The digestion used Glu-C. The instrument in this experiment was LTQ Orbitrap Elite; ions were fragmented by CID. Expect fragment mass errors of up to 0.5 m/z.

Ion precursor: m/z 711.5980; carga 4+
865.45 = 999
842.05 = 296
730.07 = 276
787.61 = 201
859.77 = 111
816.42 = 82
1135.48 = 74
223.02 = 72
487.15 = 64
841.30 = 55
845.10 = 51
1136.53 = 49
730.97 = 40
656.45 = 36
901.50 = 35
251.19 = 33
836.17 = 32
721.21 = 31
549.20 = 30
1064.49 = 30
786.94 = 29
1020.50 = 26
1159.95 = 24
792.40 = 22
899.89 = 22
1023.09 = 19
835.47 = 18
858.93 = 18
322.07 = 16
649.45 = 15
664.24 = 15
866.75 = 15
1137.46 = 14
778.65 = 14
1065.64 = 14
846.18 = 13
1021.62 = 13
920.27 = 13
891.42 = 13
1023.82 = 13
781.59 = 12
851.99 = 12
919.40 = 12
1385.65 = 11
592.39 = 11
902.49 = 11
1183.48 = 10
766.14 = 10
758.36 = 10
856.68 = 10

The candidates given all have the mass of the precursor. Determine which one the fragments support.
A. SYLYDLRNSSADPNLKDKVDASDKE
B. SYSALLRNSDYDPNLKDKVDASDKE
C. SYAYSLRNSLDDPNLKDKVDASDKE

C
Counting the matched b and y ions gives 15 for A, 15 for B and 21 for C.

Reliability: very strong
Fragment matches:
549.20  y(5)
730.07  y(13)(2+)
487.15  y(13)(3+)
787.61  y(14)(2+)
845.10  y(15)(2+)
901.50  y(16)(2+)
865.45  y(23)(3+)
251.19  b(2)
841.30  b(7)
223.02  a(2)